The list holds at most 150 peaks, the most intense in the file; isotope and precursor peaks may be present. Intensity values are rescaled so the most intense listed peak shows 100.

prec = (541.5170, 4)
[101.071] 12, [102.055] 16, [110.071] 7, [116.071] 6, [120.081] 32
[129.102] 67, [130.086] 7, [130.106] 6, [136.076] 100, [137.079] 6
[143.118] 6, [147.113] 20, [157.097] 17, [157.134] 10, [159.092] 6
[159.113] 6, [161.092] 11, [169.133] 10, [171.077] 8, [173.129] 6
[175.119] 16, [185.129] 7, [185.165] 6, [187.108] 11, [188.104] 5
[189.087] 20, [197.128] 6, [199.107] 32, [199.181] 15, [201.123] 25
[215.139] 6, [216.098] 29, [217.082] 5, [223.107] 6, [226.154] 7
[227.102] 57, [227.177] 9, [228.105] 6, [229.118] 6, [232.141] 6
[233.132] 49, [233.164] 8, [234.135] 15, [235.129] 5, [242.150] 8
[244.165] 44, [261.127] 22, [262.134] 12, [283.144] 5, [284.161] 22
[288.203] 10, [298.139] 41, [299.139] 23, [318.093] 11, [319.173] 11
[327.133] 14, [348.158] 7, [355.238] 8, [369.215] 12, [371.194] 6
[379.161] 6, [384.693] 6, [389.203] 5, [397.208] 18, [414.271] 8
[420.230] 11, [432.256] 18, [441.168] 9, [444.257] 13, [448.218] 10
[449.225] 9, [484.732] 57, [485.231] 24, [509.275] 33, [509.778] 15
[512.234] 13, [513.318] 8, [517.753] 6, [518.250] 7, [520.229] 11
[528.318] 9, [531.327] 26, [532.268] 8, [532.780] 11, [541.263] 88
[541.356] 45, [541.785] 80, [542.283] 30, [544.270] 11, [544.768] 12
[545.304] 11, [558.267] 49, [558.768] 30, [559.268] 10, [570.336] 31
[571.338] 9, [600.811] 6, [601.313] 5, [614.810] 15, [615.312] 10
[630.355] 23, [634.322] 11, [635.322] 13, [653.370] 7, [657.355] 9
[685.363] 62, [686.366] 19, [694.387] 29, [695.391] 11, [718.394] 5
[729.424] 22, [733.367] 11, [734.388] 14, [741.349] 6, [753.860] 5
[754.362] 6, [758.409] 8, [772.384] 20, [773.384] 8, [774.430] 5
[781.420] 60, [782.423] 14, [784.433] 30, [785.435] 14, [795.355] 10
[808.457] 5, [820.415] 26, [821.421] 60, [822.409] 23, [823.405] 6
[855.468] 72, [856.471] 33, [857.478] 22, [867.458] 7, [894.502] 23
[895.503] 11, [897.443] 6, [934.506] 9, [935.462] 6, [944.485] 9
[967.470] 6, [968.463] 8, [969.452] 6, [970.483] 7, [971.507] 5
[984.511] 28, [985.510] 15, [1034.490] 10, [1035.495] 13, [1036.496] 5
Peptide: RPYVDHAEFLYDENGLPK
Match probability: 99%
Molecular formula: C99H143N25O30
Theoretical neutral mass: 2162.0433 Da
Matched intensity: 23%
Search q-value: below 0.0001
Neutral mass: 2162.039 Da
Stretches of unproven order: R1-H6, A7-E8, G15-L16
Identified fragments: y1 = 147.113 | y2 = 244.165 | y4 = 414.271 | y5 = 528.318 | y6 = 657.355 | y7 = 772.384 | b6++ = 384.693 | b8 = 968.463 | b8++ = 484.732 | b9++ = 558.267 | b10++ = 614.810 | b12++ = 753.860 | y1-H2O = 129.102 | y1-NH3 = 130.086 | y2-H2O = 226.154 | int. AEF = 348.158 | Imm-E = 102.055 | Imm-H = 110.071 | Imm-F = 120.081 | Imm-Y = 136.076 | y1-H2O M+1 = 130.106 | Imm-Y M+1 = 137.079 | b8++ M+1 = 485.231 | b9++ M+1 = 558.768 | b9++ M+2 = 559.268 | b10++ M+1 = 615.312 | b12++ M+1 = 754.362 | y7 M+1 = 773.384
Likely co-fragmented peptide: STLSYVLSGR, charge 2, m/z 541.79; its peaks: y1 = 175.119 | b2 = 189.087 | y2 = 232.141 | y3 = 319.173 | b4 = 389.203 | y4 = 432.256 | y5 = 531.327 | y6 = 694.387 | y7 = 781.420 | y8 = 894.502

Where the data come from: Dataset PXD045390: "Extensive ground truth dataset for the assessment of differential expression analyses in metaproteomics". A ground-truth metaproteomics dataset built to benchmark statistical methods for differential protein abundance. Six microbes were grown in biological quadruplicate under one or two conditions (temperature, light, medium, or closely related strains) and their peptides were mixed at defined ratios into three background matrices (mouse feces, sterile corn root, gnotobiotic mouse feces), giving 13 mixes of different complexity in quadruplicate; pure cultures were also measured. The enzyme used for digestion was trypsin. Spectra were recorded on Orbitrap Exploris 480 using HCD fragmentation.